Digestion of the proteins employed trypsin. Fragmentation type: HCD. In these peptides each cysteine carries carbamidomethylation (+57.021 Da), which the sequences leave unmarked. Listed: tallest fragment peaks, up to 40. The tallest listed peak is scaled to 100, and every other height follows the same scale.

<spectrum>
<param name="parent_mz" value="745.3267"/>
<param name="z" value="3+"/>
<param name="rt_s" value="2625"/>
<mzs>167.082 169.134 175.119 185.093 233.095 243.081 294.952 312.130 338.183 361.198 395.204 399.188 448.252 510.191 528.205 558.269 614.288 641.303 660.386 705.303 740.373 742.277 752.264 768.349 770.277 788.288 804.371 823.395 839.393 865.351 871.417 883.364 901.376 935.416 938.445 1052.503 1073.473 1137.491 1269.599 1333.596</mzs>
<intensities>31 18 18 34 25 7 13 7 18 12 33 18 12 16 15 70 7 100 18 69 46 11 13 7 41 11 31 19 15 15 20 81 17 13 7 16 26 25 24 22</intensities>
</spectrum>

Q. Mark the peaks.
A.
175.12 → y1
338.18 → y2
395.20 → y3
558.27 → y4
705.30 → y5
804.37 → y6
935.42 → y7
1333.60 → y11
788.29 → b7
901.38 → b8
641.30 → y5-CH4SO
740.37 → y6-CH4SO
871.42 → y7-CH4SO
1073.47 → y9-CH4SO
1269.60 → y11-CH4SO
243.08 → b2-H2O
770.28 → b7-H2O
883.36 → b8-H2O
233.10 → a2
312.13 → int(SSH)
399.19 → int(PVSD)

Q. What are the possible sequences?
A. EMTDSSHIPVSDMVM(ox)YGYR
Estimated confidence: 99%

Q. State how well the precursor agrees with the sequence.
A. Compared with the calculated m/z (745.3236), the error amounts to +4.2 ppm.

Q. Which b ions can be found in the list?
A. b7 and b8.

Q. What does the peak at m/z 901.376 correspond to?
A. The ion b8 accounts for m/z 901.376: the first 8 residues (EMTDSSHI), charge 1+.